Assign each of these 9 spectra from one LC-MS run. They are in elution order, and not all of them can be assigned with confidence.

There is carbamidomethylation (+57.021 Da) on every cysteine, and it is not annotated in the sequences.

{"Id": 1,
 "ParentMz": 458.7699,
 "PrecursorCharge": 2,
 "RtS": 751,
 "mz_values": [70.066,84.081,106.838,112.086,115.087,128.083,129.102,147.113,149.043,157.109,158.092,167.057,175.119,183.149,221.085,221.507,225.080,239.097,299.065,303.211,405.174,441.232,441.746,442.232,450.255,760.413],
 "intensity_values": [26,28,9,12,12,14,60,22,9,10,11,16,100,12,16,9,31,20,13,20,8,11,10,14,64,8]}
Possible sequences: no peptide assigned
Neutral mass: 915.525 Da

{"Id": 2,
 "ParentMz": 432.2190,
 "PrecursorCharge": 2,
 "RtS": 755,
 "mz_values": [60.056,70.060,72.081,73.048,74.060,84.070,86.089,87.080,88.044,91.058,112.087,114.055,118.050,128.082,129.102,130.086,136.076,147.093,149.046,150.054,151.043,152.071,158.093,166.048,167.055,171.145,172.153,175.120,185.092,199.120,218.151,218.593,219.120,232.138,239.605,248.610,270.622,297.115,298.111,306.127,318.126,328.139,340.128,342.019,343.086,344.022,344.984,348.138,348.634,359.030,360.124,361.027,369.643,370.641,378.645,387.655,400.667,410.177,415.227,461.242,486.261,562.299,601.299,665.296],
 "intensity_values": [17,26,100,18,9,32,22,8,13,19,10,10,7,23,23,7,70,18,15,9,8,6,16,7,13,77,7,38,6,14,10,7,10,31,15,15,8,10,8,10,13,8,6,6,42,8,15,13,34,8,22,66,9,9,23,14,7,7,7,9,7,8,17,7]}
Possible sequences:
1) VVDGM(+15.99)AGAK (prob. 30%)
2) another sequence or form (prob. 70%)
Neutral mass: 862.423 Da
Peak assignments: y_2 at 218.151; y_7 at 665.296; y_1-H2O at 129.102; y_1-NH3 at 130.086; y_7-CH4SO at 601.299; Imm-V at 72.081

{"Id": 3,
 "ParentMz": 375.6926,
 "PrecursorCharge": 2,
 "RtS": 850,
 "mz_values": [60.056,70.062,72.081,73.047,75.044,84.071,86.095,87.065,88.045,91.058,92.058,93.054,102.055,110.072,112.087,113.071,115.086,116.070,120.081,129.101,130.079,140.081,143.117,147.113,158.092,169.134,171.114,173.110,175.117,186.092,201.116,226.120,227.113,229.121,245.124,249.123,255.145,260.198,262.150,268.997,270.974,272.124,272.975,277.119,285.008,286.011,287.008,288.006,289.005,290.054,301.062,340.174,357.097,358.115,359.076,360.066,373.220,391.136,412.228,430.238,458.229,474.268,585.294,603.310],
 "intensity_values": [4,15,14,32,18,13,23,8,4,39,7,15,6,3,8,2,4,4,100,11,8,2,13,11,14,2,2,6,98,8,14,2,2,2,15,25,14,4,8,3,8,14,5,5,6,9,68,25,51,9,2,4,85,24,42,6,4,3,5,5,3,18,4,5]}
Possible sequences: no reliable match
Neutral mass: 749.371 Da

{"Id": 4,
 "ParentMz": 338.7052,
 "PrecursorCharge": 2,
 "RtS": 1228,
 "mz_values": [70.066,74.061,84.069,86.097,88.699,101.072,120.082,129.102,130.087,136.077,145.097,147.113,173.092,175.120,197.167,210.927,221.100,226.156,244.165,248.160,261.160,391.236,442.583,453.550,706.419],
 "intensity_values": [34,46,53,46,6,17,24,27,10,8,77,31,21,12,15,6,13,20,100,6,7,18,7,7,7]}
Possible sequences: no confident match
Neutral mass: 675.396 Da

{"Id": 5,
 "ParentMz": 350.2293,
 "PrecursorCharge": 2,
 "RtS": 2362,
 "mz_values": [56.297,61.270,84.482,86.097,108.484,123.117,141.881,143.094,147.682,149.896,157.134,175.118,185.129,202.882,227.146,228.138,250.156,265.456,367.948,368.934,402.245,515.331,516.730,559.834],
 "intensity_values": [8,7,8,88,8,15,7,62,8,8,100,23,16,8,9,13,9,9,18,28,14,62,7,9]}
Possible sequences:
1) AILGIGR (prob. 50%)
2) another sequence or form (prob. 50%)
Neutral mass: 698.444 Da
Peak assignments: y_1 at 175.118; y_4 at 402.245; y_5 at 515.331; b_2 at 185.129; a_2 at 157.134; Imm-L/I at 86.097

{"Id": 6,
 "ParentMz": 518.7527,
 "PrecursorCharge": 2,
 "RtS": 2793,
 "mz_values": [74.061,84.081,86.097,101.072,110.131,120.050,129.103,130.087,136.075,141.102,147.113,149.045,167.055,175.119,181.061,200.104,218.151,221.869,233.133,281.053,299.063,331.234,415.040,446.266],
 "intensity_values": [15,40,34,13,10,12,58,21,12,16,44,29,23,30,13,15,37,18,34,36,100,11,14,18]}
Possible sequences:
1) M(+15.99)NDTIDIAK (prob. 85%)
2) another sequence or form (prob. 15%)
Elemental formula: C42H73N11O17S
Precursor mass error: +0.2 ppm
Share of listed intensity explained: 45%
Species: Streptococcus pneumoniae
Neutral mass: 1035.491 Da
Order not shown by the fragments: M1-I5
Peak assignments: y_1 at 147.113; y_2 at 218.151; y_3 at 331.234; y_4 at 446.266; y_1-H2O at 129.103; y_1-NH3 at 130.087; a_1 at 120.050; Imm-T at 74.061; Imm-K-NH3 at 84.081; Imm-L/I at 86.097

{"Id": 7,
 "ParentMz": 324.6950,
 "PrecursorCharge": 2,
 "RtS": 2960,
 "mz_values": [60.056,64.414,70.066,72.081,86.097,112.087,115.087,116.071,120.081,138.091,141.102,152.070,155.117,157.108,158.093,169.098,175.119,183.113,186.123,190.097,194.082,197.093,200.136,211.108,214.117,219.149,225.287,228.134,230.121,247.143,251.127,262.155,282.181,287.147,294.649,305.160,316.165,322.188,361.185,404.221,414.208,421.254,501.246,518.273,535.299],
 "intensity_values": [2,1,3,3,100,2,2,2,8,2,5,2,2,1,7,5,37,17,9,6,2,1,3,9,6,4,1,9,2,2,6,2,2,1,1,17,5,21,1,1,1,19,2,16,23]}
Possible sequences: no reliable match
Neutral mass: 647.375 Da

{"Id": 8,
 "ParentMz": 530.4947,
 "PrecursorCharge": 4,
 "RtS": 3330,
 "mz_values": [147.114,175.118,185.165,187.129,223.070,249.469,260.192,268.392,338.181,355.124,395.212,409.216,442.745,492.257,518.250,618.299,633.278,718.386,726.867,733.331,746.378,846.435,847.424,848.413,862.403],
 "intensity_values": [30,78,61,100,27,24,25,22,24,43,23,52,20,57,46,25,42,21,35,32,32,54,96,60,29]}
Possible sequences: unknown
Neutral mass: 2117.950 Da

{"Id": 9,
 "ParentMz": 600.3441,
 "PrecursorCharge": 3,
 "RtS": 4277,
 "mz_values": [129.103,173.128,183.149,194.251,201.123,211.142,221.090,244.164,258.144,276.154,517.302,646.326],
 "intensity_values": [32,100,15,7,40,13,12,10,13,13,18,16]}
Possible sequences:
1) TVLPLKETASLEGAIEK (prob. 60%)
2) another sequence or form (prob. 40%)
Neutral mass: 1798.010 Da
Peak assignments: y_2 at 276.154; y_5 at 517.302; b_2 at 201.123; y_1-H2O at 129.103; y_2-H2O at 258.144; a_2 at 173.128; LP-CO internal at 183.149; LP internal at 211.142

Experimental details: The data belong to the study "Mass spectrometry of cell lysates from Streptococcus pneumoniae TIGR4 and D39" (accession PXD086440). The study covers Streptococcus pneumoniae TIGR4 and Streptococcus pneumoniae D39. The sample: strain: TIGR4; genotype: wild type; material: cell lysate; extract: size-exclusion fractions 4-5, >10 kDa, SDS-PAGE band. Digestion enzyme: trypsin. Spectra from Q Exactive HF.